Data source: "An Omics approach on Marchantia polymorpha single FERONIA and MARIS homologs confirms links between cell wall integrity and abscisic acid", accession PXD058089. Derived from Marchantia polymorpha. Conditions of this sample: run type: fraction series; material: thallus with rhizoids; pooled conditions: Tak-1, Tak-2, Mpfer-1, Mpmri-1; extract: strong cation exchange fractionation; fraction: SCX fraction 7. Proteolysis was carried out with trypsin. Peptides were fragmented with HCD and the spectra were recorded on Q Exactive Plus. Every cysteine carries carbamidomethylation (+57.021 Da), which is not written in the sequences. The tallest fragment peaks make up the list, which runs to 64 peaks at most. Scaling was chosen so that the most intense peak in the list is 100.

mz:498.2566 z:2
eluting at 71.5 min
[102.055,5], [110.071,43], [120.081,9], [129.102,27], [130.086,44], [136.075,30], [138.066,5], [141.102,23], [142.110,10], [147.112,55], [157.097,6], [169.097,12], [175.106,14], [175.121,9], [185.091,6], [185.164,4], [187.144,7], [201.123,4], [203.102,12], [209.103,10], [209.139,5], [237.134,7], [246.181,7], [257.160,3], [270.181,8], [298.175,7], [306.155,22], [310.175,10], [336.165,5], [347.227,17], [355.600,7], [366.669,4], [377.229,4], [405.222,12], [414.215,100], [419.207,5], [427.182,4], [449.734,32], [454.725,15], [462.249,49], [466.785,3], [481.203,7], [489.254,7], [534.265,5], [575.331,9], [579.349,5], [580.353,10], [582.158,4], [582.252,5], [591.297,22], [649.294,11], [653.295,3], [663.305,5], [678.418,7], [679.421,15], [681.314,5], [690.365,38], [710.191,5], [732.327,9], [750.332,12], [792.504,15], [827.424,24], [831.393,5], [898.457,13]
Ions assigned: 147.11 = y1+; 246.18 = y2+; 347.23 = y3+; 591.30 = y5+; 690.37 = y6+; 827.42 = y7+; 414.22 = y7++; 898.46 = y8+; 449.73 = y8++; 169.10 = b2+; 306.16 = b3+; 405.22 = b4+; 534.27 = b5+; 649.29 = b6+; 129.10 = y1-H2O+; 130.09 = y1-NH3+; 732.33 = b7-H2O+; 366.67 = b7-H2O++; 831.39 = b8-H2O+; 141.10 = a2+; 377.23 = a4+; 489.25 = precursor-H2O++; 201.12 = internal TV; 209.10 = internal AH; 209.14 = internal HV-CO; 237.13 = internal HV; 481.20 = internal HVED; 102.06 = imm(E); 110.07 = imm(H)
Best match: PAHVEDTVK (fairly high)
Molecular formula: C43H70N12O15
Calculated mass: 994.5084 Da
Precursor neutral mass: 994.499 Da
Specificity: one end was not made by the enzyme
Stretches of unproven order: none